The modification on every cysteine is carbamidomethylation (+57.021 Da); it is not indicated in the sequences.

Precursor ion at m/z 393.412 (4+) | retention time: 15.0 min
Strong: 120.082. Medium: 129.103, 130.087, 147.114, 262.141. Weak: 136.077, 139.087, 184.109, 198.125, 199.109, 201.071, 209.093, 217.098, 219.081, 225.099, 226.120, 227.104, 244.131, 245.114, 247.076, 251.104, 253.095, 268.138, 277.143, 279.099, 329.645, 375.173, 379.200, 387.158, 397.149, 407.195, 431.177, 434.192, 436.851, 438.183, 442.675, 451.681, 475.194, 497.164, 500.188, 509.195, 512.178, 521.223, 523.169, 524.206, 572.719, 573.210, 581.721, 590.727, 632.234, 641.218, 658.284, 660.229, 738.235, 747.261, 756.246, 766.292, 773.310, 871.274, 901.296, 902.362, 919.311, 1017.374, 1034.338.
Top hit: FDKYDEDHSGDDK, 0.99
PTMs: none
Molecular formula: C66H91N17O28
Monoisotopic mass: 1569.6219 Da
Explained intensity: 80%
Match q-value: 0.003
Specificity: one end was not made by the enzyme
Order taken from the database: G10-D11
Fragment assignments:
120.082  immonium F
129.103  y1-H2O
130.087  y1-NH3
136.077  immonium Y
147.114  y1
225.099  int. HS
244.131  y2-H2O
245.114  y2-NH3
251.104  int. YD-CO
253.095  int. DH
262.141  y2
279.099  int. YD
329.645  y6++
387.158  y7++
397.149  int. DHSG
407.195  int. DKY
434.192  y4
436.851  y11+++
442.675  y8-H2O++
451.681  y8++
475.194  y12+++
497.164  int. DEDH
500.188  y9-H2O++
509.195  y9++
521.223  y5
523.169  int. YDED
581.721  y10-H2O++
590.727  y10++
658.284  y6
773.310  y7
902.362  y8
1017.374  y9

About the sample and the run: Protease used: trypsin. Peptides were fragmented with HCD and the spectra were recorded on Orbitrap Exploris 480.